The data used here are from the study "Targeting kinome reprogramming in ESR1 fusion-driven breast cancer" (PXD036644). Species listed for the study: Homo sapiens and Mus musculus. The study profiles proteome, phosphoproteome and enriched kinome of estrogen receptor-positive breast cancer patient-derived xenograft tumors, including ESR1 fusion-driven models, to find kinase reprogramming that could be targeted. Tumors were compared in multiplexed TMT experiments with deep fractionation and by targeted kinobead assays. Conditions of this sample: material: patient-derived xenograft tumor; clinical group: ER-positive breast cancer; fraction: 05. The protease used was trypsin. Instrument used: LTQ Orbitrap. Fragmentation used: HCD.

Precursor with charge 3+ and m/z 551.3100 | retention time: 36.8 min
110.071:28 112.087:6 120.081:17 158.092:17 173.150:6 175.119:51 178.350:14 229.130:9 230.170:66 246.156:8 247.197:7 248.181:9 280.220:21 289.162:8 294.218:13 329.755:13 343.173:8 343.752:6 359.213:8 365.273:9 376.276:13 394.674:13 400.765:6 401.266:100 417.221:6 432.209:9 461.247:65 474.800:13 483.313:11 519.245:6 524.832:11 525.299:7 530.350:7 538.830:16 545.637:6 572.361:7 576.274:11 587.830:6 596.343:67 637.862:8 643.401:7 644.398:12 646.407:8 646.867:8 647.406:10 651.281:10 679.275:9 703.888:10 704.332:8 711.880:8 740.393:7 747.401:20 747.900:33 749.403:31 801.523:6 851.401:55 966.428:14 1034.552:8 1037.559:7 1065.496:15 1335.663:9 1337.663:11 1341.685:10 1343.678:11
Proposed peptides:
1. (tmt)-K(tmt)VDFQDTNAR [confident, 99%]
Mods: a TMT 6/10/11-plex tag on the N-terminus and a TMT 6/10/11-plex tag on K1; Chemical formula: C66[13C]8H120N18[15N]2O22; Theoretical neutral mass: 1650.9095 Da; Error: -0.8 ppm; Share of listed intensity explained: 59%; Cleavages seen: 9 of 9; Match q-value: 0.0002; Organism: Homo sapiens; Order taken from the database: none
Matched peaks: y1+ +R (175.12) | y2+ +A (246.16) | y4+ +TN (461.25) | y5+ +D (576.27) | y6+ +Q (704.33) | y7+ +F (851.40) | y8+ +D (966.43) | y9+ +V (1065.50) | b1++ +(tmt)-K(tmt) (294.22) | b2++ +V (343.75) | b3+ +D (801.52) | b3++ (401.27) | b4++ +F (474.80) | b5++ +Q (538.83) | b6++ +D (596.34) | b7++ +T (646.87) | b8++ +N (703.89) | y1-NH3+ (158.09) | y2-NH3+ (229.13) | y3-NH3+ (343.17) | b6-NH3++ (587.83) | b7-H2O++ (637.86) | precursor-NH3+++ (545.64) | immonium R-NH3 (112.09) | immonium F (120.08) | tag ion (230.17)